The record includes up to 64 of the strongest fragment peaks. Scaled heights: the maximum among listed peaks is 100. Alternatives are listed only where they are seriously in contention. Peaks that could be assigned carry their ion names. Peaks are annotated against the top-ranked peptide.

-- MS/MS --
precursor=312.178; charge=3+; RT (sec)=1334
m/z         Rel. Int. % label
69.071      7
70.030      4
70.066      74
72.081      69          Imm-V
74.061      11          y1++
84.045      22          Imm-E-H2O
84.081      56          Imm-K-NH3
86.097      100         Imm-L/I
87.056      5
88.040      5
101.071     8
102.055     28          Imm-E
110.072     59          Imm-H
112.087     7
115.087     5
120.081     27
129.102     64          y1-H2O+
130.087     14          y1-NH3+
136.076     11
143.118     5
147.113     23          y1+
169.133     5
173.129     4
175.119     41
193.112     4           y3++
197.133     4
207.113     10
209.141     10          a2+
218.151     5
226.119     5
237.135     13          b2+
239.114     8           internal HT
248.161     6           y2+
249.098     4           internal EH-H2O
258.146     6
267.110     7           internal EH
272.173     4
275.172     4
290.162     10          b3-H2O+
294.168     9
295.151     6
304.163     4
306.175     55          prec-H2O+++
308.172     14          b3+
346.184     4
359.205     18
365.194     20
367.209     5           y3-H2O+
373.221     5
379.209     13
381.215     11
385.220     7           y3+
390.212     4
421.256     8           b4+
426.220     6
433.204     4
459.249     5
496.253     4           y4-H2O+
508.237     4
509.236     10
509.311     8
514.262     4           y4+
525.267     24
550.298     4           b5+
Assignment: HVAIEHTK
Conf.: confident, 99%
Calculated monoisotopic mass: 933.5032 Da | Matched intensity: 60% | Backbone bonds with an ion: 6 of 7 | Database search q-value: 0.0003 | From protein: Zinc finger protein 639 (ZNF639, Q9UID6) | Residues: 392-399 | Taxon: Homo sapiens

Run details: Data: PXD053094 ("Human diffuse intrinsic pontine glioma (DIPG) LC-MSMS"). Sample species: Homo sapiens. Sample details: material: anti-Flag immunoprecipitate from whole-cell lysate; extract: Flag affinity pull-down, SDS-PAGE gel bands. Digestion: trypsin. Instrument = Q Exactive HF; fragmentation = HCD.